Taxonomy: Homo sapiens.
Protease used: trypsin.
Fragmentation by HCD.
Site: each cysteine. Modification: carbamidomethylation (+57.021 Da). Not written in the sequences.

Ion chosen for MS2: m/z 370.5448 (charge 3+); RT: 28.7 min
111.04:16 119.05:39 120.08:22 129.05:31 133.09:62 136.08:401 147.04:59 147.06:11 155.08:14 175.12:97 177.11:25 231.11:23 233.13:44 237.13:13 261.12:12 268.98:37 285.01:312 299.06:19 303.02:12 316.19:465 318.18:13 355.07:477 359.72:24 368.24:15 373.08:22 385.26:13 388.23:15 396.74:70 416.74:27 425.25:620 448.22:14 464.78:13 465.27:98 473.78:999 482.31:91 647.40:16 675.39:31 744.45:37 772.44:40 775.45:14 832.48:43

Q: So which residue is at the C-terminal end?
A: Arginine, i.e. R.

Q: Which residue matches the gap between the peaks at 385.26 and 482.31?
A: Subtraction gives 97.05, which matches the residue mass of proline (P) (97.05).

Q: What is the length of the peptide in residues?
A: The peptide has 10 residues.

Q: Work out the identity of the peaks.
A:
  136.08 imm(Y)
  155.08 int PG
  175.12 y1
  233.13 a2
  261.12 b2
  316.19 y9^3+
  359.72 y6-NH3^2+
  385.26 y3
  388.23 y7-NH3^2+
  396.74 y7^2+
  416.74 y8-NH3^2+
  425.25 y8^2+
  465.27 y9-NH3^2+
  473.78 y9^2+
  482.31 y4
  775.45 y7-NH3
  832.48 y8-NH3

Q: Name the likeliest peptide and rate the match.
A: YPGGPRPPLR [99%]